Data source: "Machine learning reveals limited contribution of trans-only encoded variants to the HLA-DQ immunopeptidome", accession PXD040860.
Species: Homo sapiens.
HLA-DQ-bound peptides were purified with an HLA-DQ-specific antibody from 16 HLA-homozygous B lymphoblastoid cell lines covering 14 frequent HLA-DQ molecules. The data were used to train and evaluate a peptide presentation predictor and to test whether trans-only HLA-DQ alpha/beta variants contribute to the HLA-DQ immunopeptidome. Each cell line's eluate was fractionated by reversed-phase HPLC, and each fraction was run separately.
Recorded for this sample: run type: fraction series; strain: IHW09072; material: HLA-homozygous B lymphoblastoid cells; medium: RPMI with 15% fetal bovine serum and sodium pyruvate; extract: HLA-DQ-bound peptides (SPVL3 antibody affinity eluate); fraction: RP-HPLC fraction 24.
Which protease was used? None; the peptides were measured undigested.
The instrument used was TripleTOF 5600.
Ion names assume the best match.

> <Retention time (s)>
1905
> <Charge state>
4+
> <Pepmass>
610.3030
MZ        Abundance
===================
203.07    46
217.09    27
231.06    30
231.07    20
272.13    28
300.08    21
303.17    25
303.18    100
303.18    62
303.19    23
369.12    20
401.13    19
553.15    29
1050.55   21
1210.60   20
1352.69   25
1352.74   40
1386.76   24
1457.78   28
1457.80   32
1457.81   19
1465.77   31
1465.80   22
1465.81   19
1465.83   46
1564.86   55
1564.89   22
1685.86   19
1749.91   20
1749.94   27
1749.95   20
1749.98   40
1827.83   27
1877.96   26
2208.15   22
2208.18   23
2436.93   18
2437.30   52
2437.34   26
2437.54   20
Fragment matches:
- y(2), 303.18
- y(11), 1352.69
- y(12), 1465.80
- y(13), 1564.86
- y(15), 1749.95
- y(19), 2208.15
- b(2), 231.06
- b(3)-18, 300.08
- a(2), 203.07
Rank 1: DDSELEGQVISCLKLRYADQR (probable, 90%)
Modifications: none